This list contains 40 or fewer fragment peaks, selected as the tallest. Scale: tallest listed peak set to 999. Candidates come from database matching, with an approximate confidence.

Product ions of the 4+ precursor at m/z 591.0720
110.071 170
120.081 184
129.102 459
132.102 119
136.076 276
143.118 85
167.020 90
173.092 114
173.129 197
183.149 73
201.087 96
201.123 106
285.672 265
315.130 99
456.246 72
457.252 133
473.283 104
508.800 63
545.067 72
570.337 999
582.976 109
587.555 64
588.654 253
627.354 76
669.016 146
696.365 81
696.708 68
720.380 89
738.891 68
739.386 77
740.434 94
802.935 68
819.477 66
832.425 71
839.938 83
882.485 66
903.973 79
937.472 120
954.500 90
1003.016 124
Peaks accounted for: 132.102 y1; 473.283 y4; 570.337 y5; 285.672 y5^2; 201.087 b2; 315.130 b3; 627.354 b6; 740.434 b7; 839.938 b15^2; 173.092 a2; 110.071 imm(H)
Rank 1: AENIKALIEHEMKNGIPANRI [0.90]
Modified residues: none; Elemental formula: C102H173N31O31S; Error: -1.9 ppm; Share of listed intensity explained: 39%; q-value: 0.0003; Protein match: Acyl-protein thioesterase 2 (LYPLA2, O95372); Protein positions: 96-116; Residues the ladder does not order: A1-E2, I4-A6, I8-G15, A18-R20

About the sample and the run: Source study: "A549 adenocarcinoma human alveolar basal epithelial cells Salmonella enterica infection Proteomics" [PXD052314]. Organisms in this study: Escherichia coli and Homo sapiens. A protease was not used on the sample before the peptides were measured. Instrument used: Orbitrap Exploris 480. Fragmentation used: HCD.